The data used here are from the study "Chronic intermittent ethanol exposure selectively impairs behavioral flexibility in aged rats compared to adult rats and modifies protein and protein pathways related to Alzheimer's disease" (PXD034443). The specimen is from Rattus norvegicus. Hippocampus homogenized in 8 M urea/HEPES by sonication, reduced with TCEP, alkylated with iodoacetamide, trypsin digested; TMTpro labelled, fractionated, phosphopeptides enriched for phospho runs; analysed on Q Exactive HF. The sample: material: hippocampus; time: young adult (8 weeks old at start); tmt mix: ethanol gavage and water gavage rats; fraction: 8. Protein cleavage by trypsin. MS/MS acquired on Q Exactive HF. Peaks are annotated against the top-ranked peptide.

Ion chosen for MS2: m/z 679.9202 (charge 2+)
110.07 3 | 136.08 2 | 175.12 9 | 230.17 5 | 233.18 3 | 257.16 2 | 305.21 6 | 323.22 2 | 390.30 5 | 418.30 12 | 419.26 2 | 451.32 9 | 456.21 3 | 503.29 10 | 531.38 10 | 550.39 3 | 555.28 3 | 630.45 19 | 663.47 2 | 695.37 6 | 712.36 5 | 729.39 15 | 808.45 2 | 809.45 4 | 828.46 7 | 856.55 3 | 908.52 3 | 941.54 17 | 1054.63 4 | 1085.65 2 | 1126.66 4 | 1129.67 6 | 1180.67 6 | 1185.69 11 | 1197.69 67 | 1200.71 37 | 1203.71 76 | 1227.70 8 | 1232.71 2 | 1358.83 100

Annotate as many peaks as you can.
y1 175.12 | y2-NH3 257.16 | whole tag 305.21 | a1 390.30 | b1 418.30 | internal PETGA 456.21 | y5 503.29 | b2 531.38 | internal PETGAV 555.28 | b3 630.45 | y7-NH3 712.36 | y7 729.39 | y8 828.46 | b5 856.55 | y9 941.54 | b8 1085.65 | precursor 1358.83

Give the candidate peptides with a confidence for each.
(+304.21)-ILVPETGAVR
Estimated confidence: 99%

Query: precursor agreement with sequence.
Taking 679.9200 as the calculated m/z, the error equals +0.3 ppm.

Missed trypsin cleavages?
It has none.

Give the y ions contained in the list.
y1, y5, y7, y8 and y9.